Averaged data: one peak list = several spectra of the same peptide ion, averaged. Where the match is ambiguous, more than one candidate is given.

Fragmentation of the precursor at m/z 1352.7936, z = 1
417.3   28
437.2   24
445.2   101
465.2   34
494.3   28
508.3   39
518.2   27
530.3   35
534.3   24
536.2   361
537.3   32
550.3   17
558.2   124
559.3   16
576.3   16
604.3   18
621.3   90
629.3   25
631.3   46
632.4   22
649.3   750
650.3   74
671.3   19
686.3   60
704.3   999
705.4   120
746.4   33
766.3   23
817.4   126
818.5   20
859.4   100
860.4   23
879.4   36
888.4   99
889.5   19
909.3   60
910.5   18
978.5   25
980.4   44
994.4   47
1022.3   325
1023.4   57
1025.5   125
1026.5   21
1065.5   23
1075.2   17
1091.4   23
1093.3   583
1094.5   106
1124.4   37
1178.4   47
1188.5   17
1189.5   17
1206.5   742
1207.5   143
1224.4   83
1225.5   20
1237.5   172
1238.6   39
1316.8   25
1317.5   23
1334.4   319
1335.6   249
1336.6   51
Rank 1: DLVHAIPLYAIK
Match confidence: 0.99
Molecular formula: C65H105N15O16 | Calculated monoisotopic mass: 1351.7864 Da | Residues the ladder does not order: L2-V3, P7-L8
Assignments:
ion	m/z
y6	704.3
b6	649.3
b11	1206.5
b10	1093.3
b5	536.2
b9	1022.3
y11	1237.5
b11 M+1	1207.5
y7	817.4
y9	1025.5
y6 M+1	705.4
b10 M+1	1094.5
b8	859.4
y8	888.4
a6	621.3
b6 M+1	650.3
b9 M+1	1023.4
y11 M+1	1238.6
b5 M+1	537.3
b8 M+1	860.4
y9 M+1	1026.5
y7 M+1	818.5
y8 M+1	889.5

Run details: Species sampled: Escherichia coli. MS/MS fragmentation: CID. Fragment tolerance: 0.5 m/z.